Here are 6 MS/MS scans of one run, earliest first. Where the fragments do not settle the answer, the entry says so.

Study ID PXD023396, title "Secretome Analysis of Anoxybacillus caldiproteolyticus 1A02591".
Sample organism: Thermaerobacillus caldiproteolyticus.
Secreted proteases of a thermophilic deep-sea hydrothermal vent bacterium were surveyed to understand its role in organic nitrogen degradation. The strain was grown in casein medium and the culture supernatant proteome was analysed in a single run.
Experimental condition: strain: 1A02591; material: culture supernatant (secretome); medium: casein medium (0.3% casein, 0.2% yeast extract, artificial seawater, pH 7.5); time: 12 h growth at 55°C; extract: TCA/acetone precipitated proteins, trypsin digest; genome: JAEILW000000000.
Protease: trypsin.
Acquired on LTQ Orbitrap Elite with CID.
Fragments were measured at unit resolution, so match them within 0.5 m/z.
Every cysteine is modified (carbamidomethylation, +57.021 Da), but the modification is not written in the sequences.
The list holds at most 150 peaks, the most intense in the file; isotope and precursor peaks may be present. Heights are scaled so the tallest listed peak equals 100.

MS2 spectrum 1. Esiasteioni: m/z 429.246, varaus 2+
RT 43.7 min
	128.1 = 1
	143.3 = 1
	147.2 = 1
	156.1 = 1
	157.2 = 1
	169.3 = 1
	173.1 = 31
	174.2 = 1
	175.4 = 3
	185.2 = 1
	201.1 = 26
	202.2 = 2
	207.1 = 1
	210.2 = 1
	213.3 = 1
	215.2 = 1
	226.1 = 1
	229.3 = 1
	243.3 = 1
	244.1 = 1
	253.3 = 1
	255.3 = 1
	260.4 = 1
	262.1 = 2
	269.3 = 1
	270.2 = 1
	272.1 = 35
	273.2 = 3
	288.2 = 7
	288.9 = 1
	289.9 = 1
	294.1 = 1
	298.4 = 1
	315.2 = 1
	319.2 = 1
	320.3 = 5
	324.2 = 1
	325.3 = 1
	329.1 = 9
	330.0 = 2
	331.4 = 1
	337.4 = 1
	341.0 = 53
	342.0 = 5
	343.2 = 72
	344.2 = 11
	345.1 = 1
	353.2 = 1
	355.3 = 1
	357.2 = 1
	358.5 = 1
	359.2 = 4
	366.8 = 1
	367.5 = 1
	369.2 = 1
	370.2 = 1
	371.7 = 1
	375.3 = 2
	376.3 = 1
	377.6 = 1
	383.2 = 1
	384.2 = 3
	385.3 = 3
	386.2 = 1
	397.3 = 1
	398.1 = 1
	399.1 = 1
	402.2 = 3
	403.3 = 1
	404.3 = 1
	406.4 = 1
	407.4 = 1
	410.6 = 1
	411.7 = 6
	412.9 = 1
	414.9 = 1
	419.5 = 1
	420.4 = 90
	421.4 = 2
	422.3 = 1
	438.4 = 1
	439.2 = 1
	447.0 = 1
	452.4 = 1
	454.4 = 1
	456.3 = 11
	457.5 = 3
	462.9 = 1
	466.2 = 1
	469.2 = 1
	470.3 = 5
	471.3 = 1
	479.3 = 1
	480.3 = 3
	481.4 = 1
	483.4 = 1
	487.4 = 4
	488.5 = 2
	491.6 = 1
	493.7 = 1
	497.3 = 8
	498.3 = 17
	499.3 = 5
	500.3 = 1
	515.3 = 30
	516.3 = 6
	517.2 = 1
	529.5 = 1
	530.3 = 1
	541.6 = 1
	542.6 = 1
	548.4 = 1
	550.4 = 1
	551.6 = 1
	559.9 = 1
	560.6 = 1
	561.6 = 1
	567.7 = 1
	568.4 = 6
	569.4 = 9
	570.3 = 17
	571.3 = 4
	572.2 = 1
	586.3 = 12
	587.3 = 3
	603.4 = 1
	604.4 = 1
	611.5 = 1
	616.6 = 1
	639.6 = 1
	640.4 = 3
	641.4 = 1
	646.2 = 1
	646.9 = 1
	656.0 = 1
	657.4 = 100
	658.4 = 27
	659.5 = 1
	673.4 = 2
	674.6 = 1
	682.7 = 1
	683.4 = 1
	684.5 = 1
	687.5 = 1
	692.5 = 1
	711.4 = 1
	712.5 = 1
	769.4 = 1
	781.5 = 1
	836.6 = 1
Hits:
1) SLSNLAPR (confidence 99%)
Matched peaks: 173.1 a2; 201.1 b2; 272.1 y2; 288.2 b3; 329.1 y6++; 343.2 y3; 384.2 b4-H2O; 402.2 b4; 403.3 b4 iso1; 420.4 p-H2O++; 456.3 y4; 487.4 a5; 497.3 b5-H2O; 498.3 b5-NH3; 499.3 b5-NH3 iso1; 515.3 b5; 516.3 b5 iso1; 568.4 b6-H2O; 569.4 b6-NH3; 570.3 y5; 571.3 y5 iso1; 586.3 b6; 587.3 b6 iso1; 640.4 y6-NH3; 641.4 y6-NH3 iso1; 657.4 y6; 658.4 y6 iso1

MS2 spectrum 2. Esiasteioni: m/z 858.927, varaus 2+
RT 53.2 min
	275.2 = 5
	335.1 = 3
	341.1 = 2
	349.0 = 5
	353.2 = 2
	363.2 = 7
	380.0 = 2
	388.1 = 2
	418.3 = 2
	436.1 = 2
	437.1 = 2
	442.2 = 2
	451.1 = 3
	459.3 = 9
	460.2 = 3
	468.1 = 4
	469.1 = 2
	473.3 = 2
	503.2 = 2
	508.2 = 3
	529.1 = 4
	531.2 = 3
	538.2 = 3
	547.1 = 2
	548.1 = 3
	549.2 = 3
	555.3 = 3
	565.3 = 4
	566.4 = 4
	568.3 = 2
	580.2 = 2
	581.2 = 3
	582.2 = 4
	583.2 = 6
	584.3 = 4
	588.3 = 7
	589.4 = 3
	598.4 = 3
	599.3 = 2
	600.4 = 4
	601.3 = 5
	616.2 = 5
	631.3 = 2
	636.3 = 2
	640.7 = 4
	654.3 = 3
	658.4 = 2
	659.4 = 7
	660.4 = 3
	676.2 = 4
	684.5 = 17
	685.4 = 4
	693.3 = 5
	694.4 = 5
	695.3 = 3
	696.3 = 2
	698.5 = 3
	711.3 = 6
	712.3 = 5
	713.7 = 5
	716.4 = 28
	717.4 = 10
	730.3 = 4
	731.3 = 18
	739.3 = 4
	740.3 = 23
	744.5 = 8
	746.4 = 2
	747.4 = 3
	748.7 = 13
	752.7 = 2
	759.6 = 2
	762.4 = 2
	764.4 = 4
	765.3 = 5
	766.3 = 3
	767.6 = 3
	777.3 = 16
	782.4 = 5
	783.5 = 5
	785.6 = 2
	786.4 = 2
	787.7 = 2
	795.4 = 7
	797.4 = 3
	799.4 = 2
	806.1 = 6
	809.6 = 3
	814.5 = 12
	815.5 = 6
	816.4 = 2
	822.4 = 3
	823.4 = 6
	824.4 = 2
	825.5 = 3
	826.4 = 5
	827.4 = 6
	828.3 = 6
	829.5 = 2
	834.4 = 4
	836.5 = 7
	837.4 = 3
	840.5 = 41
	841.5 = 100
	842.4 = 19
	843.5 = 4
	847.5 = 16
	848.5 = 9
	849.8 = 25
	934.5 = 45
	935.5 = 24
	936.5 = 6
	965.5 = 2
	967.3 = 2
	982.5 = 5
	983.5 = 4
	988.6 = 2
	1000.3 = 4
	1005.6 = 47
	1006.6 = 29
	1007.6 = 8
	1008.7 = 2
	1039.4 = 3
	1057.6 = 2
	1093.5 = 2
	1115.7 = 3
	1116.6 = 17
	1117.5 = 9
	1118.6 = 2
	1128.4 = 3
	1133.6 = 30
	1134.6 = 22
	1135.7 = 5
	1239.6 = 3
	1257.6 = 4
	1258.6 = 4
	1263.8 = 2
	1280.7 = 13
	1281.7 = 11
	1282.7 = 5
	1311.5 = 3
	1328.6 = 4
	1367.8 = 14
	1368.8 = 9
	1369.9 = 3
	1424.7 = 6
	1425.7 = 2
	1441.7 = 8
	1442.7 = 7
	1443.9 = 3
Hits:
1) YGQSFQASMGAEAIKK via the M+1 peak (confidence 99%)
Matched peaks: 275.2 y2; 388.1 y3; 459.3 y4; 460.2 y4 iso1; 555.3 a5; 565.3 b5-H2O; 583.2 b5; 588.3 y5; 589.4 y5 iso1; 659.4 y6; 660.4 y6 iso1; 684.5 y13++; 693.3 b6-H2O; 694.4 b6-NH3; 698.5 y7-H2O; 711.3 b6; 716.4 y7; 717.4 y7 iso1; 748.7 y14++; 764.4 b7-H2O; 765.3 b7-NH3; 782.4 b7; 847.5 y8; 848.5 y8 iso1; 934.5 y9; 935.5 y9 iso1; 982.5 b9-H2O; 983.5 b9-H2O iso1; 1005.6 y10; 1006.6 y10 iso1; 1039.4 b10-H2O; 1057.6 b10; 1116.6 y11-NH3; 1117.5 y11-NH3 iso1; 1133.6 y11; 1134.6 y11 iso1; 1239.6 b12-H2O; 1257.6 b12; 1258.6 b12 iso1; 1280.7 y12; 1281.7 y12 iso1; 1311.5 b13-NH3; 1328.6 b13; 1367.8 y13; 1368.8 y13 iso1; 1424.7 b14-NH3; 1425.7 b14-NH3 iso1; 1441.7 b14; 1442.7 b14 iso1

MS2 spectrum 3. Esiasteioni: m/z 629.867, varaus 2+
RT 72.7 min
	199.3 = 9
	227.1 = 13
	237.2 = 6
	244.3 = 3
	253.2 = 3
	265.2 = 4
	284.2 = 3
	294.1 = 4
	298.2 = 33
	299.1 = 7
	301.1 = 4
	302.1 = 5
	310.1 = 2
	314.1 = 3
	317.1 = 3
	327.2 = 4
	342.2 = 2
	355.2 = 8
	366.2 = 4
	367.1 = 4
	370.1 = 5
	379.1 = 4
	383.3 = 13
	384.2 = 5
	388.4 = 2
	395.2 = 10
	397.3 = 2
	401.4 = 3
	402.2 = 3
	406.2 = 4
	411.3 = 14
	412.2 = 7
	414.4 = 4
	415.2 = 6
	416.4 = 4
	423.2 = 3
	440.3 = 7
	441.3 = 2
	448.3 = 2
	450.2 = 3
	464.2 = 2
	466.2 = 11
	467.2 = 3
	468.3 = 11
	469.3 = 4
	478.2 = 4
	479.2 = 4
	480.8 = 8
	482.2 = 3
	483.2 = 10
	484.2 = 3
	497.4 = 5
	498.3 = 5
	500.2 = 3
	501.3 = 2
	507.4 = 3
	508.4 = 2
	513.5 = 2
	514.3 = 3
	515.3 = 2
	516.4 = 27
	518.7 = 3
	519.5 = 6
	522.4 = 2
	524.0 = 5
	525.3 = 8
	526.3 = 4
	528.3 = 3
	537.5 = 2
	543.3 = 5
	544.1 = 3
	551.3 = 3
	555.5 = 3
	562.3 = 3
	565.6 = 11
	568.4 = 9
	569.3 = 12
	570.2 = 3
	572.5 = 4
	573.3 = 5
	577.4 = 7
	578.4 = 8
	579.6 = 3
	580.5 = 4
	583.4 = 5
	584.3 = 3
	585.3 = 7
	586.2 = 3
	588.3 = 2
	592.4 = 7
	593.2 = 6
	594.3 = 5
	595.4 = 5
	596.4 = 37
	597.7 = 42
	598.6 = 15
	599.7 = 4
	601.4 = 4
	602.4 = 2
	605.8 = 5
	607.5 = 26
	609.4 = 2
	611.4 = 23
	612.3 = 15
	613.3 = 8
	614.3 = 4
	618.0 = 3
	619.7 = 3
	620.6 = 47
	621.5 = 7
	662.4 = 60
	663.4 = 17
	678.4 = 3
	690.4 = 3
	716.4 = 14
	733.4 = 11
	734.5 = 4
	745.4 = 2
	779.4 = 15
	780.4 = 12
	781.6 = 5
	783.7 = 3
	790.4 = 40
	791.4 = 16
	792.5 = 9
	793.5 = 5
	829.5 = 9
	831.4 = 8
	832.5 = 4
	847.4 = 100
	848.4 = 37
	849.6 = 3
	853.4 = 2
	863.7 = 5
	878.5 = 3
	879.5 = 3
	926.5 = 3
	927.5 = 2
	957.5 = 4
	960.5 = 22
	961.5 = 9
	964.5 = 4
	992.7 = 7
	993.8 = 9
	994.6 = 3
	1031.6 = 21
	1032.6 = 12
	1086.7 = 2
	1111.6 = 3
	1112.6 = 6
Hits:
1) LLALGGAPVATM(ox)K via the M+1 peak (confidence 99%)
Matched peaks: 199.3 a2; 227.1 b2; 294.1 y2; 298.2 b3; 383.3 a4; 395.2 y3; 411.3 b4; 440.3 a5; 466.2 y4; 467.2 y4 iso1; 468.3 b5; 469.3 b5 iso1; 480.8 y10++; 516.4 y11++; 525.3 b6; 568.4 a7; 578.4 b7-H2O; 579.6 b7-H2O iso1; 596.4 b7; 620.6 p-H2O++; 662.4 y6; 663.4 y6 iso1; 716.4 y7-NH3; 733.4 y7; 734.5 y7 iso1; 790.4 y8; 791.4 y8 iso1; 829.5 y9-H2O; 847.4 y9; 848.4 y9 iso1; 960.5 y10; 961.5 y10 iso1; 964.5 b11; 1031.6 y11; 1032.6 y11 iso1; 1111.6 b12

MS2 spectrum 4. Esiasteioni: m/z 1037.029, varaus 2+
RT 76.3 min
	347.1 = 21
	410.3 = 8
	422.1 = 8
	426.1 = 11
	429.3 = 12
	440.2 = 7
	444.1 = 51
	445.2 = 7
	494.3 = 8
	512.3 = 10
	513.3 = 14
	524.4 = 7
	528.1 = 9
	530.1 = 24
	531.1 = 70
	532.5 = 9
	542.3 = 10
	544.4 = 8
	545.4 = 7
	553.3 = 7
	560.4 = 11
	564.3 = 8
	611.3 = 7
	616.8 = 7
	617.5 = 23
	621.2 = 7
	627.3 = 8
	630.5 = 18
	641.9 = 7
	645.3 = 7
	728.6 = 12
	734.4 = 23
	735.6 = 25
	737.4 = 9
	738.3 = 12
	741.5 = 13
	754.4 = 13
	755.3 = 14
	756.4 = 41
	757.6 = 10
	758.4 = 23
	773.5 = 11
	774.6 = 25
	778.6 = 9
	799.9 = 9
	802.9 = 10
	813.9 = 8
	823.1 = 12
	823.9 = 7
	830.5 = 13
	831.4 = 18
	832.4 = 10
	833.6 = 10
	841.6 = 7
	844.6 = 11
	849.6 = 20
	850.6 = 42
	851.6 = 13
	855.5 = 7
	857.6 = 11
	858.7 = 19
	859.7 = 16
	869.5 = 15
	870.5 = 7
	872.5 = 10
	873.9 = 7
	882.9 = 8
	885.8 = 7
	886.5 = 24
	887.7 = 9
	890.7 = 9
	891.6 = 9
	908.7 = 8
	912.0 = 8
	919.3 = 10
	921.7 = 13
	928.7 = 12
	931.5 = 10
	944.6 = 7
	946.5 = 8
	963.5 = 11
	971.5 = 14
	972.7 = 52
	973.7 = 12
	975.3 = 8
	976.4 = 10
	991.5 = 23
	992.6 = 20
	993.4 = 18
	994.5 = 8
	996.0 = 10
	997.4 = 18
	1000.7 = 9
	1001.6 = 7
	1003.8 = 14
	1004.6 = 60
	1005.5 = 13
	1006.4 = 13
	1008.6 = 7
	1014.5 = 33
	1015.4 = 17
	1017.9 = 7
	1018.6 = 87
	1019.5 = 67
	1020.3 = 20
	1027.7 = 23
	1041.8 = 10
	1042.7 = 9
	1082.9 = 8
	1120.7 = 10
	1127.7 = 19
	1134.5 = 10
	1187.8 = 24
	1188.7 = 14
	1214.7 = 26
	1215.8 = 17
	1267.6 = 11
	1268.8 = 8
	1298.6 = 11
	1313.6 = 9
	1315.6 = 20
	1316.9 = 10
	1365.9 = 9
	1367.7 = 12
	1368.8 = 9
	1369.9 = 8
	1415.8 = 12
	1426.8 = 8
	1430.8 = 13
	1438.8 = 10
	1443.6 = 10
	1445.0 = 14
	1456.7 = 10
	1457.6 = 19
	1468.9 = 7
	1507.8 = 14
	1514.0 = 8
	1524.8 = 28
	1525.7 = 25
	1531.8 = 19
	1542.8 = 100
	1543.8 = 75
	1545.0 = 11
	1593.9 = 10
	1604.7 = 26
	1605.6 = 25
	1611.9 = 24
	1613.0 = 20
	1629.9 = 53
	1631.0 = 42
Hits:
1) VLDTLTDTSLQQQVSPN(deam)GR (confidence 90%)
Matched peaks: 347.1 y3; 429.3 b4; 444.1 y4; 445.2 y4 iso1; 513.3 y5-H2O; 524.4 b5-H2O; 531.1 y5; 542.3 b5; 564.3 y10++; 630.5 y6; 758.4 y7 or b7; 823.1 y15++; 831.4 a8; 841.6 b8-H2O; 886.5 y8; 887.7 y8 iso1; 946.5 b9; 1014.5 y9; 1015.4 y9 iso1; 1127.7 y10; 1214.7 y11; 1215.8 y11 iso1; 1315.6 y12 or b12; 1430.8 y13; 1524.8 b14-H2O; 1525.7 b14-H2O iso1; 1531.8 y14; 1542.8 b14; 1543.8 b14 iso1; 1611.9 b15-H2O; 1613.0 b15-H2O iso1; 1629.9 b15; 1631.0 b15 iso1

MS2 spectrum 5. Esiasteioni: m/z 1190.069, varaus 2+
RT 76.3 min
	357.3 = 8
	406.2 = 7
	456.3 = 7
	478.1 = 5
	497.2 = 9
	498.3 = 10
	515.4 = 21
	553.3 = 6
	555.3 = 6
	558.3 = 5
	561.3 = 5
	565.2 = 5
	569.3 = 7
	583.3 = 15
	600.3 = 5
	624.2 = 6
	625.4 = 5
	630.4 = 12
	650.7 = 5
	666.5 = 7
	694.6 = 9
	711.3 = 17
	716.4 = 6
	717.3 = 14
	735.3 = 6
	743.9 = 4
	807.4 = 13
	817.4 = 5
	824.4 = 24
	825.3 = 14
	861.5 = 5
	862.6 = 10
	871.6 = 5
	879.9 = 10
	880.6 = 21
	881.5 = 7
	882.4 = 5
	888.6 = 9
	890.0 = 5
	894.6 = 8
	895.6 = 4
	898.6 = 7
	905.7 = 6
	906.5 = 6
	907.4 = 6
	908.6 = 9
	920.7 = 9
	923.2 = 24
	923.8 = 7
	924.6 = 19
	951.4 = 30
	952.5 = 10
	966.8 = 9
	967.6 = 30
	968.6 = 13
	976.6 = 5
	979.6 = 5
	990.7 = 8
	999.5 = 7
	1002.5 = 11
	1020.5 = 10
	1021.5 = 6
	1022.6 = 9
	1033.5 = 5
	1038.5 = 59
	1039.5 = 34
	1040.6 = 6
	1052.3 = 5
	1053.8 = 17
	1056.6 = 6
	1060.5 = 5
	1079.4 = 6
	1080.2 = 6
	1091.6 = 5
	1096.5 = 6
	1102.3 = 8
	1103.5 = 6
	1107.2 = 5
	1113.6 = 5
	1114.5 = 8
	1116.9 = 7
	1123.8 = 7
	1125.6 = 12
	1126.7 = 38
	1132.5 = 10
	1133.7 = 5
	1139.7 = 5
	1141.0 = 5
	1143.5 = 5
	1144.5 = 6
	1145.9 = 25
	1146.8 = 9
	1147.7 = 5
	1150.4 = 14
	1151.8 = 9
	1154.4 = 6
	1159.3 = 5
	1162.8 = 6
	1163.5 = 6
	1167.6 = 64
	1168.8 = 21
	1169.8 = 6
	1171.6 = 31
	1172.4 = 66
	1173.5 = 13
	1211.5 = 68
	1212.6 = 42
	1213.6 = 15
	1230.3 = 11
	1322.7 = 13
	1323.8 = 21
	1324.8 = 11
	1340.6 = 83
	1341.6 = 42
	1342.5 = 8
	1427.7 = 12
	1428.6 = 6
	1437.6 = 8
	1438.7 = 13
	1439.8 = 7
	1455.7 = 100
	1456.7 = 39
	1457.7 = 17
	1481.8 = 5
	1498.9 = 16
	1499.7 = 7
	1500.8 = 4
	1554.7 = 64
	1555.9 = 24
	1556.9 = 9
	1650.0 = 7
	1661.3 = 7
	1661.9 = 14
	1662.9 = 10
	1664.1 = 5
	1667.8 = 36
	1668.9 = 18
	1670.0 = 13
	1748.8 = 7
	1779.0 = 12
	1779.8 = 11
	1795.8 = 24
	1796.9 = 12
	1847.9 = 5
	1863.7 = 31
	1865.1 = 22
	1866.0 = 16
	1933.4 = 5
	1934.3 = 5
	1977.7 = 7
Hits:
1) WSTAHQLVDEPYAYSDGTPIK via the M+1 peak (confidence 99%)
Matched peaks: 357.3 y3; 497.2 y5-H2O; 498.3 y5-NH3; 515.4 y5; 565.2 b5-H2O; 583.3 b5; 630.4 y6; 711.3 b6; 717.3 y7; 807.4 b7-NH3; 824.4 b7; 825.3 b7 iso1; 898.6 y16++; 906.5 b8-NH3; 951.4 y9; 952.5 y9 iso1; 1002.5 y18++ or b18-H2O++; 1020.5 b9-H2O; 1038.5 b9; 1039.5 b9 iso1; 1114.5 y10; 1167.6 b10; 1211.5 y11; 1212.6 y11 iso1; 1340.6 y12; 1341.6 y12 iso1; 1427.7 b12; 1428.6 b12 iso1; 1437.6 y13-H2O; 1455.7 y13; 1456.7 y13 iso1; 1554.7 y14; 1555.9 y14 iso1; 1667.8 y15; 1668.9 y15 iso1; 1748.8 b15; 1795.8 y16; 1796.9 y16 iso1; 1863.7 b16

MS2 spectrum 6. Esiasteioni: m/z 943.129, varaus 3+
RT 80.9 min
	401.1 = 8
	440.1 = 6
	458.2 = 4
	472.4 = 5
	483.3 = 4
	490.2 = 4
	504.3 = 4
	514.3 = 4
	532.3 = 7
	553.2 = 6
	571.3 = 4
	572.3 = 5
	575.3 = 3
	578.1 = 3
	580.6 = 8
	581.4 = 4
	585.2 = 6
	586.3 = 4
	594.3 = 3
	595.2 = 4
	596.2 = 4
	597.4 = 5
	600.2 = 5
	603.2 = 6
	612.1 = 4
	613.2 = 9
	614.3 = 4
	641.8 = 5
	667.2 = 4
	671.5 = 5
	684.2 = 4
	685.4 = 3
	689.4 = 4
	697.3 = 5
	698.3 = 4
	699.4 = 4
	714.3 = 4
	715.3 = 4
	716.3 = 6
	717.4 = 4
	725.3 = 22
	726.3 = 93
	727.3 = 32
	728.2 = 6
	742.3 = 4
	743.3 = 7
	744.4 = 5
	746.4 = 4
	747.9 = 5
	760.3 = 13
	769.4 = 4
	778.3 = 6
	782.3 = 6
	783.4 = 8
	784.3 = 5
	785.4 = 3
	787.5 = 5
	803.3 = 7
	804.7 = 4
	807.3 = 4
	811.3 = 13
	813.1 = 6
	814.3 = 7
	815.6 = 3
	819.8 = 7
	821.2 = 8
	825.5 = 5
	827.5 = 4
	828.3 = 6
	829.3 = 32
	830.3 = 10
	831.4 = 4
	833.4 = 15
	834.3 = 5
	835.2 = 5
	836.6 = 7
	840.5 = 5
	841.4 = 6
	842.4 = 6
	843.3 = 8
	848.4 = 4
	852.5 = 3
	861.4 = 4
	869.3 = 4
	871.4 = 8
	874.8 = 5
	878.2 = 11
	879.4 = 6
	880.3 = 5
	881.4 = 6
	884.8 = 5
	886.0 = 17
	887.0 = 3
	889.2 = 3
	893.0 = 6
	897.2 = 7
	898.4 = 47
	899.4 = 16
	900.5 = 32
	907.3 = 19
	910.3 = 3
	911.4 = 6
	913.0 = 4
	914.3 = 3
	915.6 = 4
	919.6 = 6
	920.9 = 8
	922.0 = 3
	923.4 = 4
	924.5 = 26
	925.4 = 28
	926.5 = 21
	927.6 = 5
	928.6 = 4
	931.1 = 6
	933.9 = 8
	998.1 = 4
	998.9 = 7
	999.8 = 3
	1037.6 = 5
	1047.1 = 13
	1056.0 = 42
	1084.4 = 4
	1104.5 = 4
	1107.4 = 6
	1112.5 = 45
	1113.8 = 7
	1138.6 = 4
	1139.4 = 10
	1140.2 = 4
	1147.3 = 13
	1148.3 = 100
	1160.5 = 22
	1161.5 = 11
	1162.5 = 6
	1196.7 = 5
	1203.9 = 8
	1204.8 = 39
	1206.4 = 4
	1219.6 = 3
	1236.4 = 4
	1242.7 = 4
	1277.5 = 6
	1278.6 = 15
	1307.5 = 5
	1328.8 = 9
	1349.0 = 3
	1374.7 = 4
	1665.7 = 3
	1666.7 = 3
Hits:
1) GITFIAINSN(deam)DVEKYPDDSPENMKK via the M+1 peak (confidence 70%)
2) GITFIAINSNDVEKYPDDSPENMKK via the M+2 peak (confidence 15%)
3) GITFIAIN(deam)SNDVEKYPDDSPENMKK via the M+1 peak (confidence 5%)
4) something unlisted (confidence 10%)
Either deamidation, or the instrument picked a heavier isotope.
Matched peaks (best match): 580.6 y10++; 603.2 b6; 716.3 b7; 726.3 y12++; 746.4 y6; 833.4 y7; 834.3 y7 iso1; 898.4 y15++; 900.5 b9-NH3; 1047.1 y18-H2O++; 1056.0 y18++; 1112.5 y19++; 1139.4 y20-H2O++ or y20-NH3++; 1148.3 y20++; 1160.5 y10; 1161.5 y10 iso1; 1204.8 y21++; 1278.6 y22++; 1328.8 y23++